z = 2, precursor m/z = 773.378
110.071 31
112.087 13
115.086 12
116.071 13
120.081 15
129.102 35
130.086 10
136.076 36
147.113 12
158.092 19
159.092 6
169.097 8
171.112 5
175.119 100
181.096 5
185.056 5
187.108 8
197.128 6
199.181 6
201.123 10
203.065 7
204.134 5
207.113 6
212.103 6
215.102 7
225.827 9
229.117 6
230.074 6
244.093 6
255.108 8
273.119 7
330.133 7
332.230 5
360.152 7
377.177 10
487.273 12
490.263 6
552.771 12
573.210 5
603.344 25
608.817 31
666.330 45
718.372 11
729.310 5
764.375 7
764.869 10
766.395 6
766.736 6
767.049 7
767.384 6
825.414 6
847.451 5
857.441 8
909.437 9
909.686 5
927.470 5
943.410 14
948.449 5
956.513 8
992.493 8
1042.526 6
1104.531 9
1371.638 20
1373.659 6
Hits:
* VDDNEVRDLISDR (99%)
Chemical formula: C62H104N20O26 | Explained intensity: 54% | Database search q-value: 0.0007 | Protein match: AT-rich interactive domain-containing protein 2 (ARID2, Q68CP9) | Species: Homo sapiens | Precursor neutral mass: 1544.741 Da | Peptide ends: one end was not made by the enzyme | Order not fixed by the main ion series: V1-D2, N4-E5, V6-R7, S11-D12
Ions assigned: 175.119: y1; 377.177: y3; 490.263: y4; 603.344: y5; 718.372: y6; 487.273: y8^2+; 608.817: y10^2+; 666.330: y11^2+; 215.102: b2; 330.133: b3; 573.210: b5; 943.410: b8; 1371.638: b12; 158.092: y1-NH3; 273.119: y2-NH3; 360.152: y3-NH3; 857.441: y7-NH3; 956.513: y8-NH3; 187.108: a2; 764.375: precursor-H2O^2+; 764.869: precursor-NH3^2+; 185.056: SD-H2O internal; 201.123: IS internal; 203.065: SD internal; 229.117: EV internal; 244.093: NE internal; 112.087: Imm-R-NH3

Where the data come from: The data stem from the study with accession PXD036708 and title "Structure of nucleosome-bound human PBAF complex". The sample originates from Homo sapiens. The sample: strain: Expi293F; material: purified recombinant PBAF complex bound to acetylated nucleosome; treatment: DSS cross-linking with ADP-BeF3. The digest was prepared with trypsin. Fragmentation was carried out by HCD, with Q Exactive as the instrument.